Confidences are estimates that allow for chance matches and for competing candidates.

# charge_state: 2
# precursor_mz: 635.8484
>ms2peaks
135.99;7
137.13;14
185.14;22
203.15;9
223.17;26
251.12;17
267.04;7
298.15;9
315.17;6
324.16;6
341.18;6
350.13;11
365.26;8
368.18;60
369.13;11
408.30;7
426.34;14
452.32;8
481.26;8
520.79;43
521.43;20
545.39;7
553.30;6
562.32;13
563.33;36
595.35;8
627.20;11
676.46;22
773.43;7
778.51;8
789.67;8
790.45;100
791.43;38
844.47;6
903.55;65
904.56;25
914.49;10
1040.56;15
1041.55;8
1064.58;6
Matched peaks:
ion	m/z
y1 +R[Label:13C(6)15N(4)]	185.14
y2 +L	298.15
y3 +Q	426.34
y4 +H	563.33
y5 +I	676.46
y6 +N	790.45
y7 +I	903.55
y7(2+)	452.32
y8 +H	1040.56
y8(2+)	520.79
b3 +TEH	368.18
b4 +I	481.26
b5 +N	595.35
y3-H2O	408.30
y4-H2O	545.39
y6-NH3	773.43
b3-H2O	350.13
a2	203.15
b3 13C	369.13
y6 13C	791.43
y7 13C	904.56
y8 13C	1041.55
Candidate: TEHINIHQLR[Label:13C(6)15N(4)]
Est. probability: 99%
Modifications: a heavy SILAC label on R10; Formula: C48[13C]6H89N15[15N]4O16; Theoretical neutral mass: 1269.6817 Da; Explained intensity: 75%; Bond coverage: 8 of 9; Source protein: Hematopoietic lineage cell-specific protein (HCLS1, P14317); Protein positions: 49-58; Taxon: Homo sapiens; Precursor neutral mass: 1269.682 Da; Order taken from the database: T1-E2

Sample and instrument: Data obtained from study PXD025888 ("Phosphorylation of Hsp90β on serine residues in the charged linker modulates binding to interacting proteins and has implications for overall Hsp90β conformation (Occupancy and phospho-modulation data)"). The material is from Homo sapiens. Instrument used: Orbitrap Fusion. Fragment tolerance: 0.5 m/z.